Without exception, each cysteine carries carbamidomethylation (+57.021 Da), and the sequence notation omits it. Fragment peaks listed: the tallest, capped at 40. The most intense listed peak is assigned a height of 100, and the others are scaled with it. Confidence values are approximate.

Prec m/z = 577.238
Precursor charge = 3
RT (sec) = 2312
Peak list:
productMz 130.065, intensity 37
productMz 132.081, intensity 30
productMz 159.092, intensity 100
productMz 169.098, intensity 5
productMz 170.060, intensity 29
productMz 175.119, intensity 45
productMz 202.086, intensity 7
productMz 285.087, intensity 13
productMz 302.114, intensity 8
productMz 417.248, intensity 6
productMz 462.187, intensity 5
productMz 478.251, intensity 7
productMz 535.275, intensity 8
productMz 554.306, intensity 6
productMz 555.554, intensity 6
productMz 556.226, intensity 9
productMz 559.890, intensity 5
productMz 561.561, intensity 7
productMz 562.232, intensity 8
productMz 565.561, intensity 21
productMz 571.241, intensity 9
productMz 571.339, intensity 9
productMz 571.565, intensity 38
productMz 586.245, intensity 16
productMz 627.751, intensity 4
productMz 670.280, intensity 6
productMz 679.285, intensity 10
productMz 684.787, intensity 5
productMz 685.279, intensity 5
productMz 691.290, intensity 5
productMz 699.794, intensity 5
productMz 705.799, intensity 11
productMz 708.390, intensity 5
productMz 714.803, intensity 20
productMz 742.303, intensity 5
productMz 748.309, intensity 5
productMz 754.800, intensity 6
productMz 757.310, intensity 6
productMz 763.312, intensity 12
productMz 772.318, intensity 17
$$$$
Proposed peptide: unknown

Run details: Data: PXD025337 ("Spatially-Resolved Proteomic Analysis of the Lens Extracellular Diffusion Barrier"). The sample was taken from Bos taurus. The sample: material: lens cortex (laser capture microdissected). Digestion enzyme: trypsin. The mass spectrometer used was Q Exactive Plus, with HCD as the fragmentation method.